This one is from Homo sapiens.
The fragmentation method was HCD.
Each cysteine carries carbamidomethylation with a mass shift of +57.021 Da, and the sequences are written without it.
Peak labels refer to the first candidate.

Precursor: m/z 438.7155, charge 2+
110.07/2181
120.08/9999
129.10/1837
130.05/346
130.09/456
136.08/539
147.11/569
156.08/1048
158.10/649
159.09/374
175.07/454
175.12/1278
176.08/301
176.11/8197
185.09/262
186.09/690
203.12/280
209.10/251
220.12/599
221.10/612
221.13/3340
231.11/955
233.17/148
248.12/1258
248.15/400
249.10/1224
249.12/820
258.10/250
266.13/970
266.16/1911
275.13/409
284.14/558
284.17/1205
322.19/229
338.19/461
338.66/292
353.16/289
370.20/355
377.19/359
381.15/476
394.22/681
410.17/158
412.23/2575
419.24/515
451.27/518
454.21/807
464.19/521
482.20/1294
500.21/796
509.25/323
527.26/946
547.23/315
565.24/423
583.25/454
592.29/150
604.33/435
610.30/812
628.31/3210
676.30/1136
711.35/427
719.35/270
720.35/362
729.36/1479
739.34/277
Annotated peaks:
- y1 +K, 147.11
- y2 +H, 284.17
- y4 +GA, 412.23
- y5 +D, 527.26
- y6 +T, 628.31
- y7 +T, 729.36
- b2 +FT, 249.12
- y1-18, 129.10
- y1-17, 130.09
- y2-18, 266.16
- y3-17, 338.19
- y4-18, 394.22
- y5-18, 509.25
- y6-18, 610.30
- y7-18, 711.35
- b2-18, 231.11
- a2, 221.13
- int(AH), 209.10
- int(GAH), 266.13
- int(DGAH), 381.15
- imm H, 110.07
- imm F, 120.08
Best hit: FTTDGAHK 99%
Modifications: none; Theoretical neutral mass: 875.4137 Da; Error: +3.1 ppm; Intensity explained: 55%; Bonds covered: 6 of 7; Protein: Beta-galactosidase (GLB1, P16278); Position in protein: 218-225; Protein's organism: Homo sapiens; Measured neutral mass: 875.416 Da; Order taken from the database: G5-A6